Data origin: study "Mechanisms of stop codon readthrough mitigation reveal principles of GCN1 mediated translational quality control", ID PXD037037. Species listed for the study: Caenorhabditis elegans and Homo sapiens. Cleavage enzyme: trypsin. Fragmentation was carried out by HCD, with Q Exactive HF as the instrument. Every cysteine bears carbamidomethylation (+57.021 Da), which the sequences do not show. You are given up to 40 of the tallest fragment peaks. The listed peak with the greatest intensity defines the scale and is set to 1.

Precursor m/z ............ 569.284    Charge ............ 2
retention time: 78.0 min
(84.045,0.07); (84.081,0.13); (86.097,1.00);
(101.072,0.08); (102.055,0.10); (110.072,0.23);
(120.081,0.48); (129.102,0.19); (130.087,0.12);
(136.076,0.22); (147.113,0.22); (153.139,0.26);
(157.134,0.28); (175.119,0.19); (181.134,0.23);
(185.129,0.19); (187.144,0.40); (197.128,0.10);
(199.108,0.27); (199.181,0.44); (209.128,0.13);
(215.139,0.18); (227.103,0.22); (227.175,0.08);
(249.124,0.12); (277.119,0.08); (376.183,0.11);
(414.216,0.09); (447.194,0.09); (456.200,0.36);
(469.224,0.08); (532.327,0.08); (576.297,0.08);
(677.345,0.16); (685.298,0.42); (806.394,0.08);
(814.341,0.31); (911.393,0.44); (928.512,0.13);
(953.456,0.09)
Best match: LLPESEYMR - 0.99
Chemical formula: C50H80N12O16S
Theoretical neutral mass: 1136.5536 Da
Intensity explained: 50%
Bond coverage: 5 of 8
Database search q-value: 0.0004
Explained peaks:
  84.045 Imm-E-H2O
  86.097 Imm-L/I
  102.055 Imm-E
  136.076 Imm-Y
  175.119 y1+
  199.108 PE-CO internal
  199.181 a2+
  227.103 PE internal
  227.175 b2+
  447.194 y7-H2O++
  456.200 y7++
  469.224 y3+
  685.298 y5+
  814.341 y6+
  911.393 y7+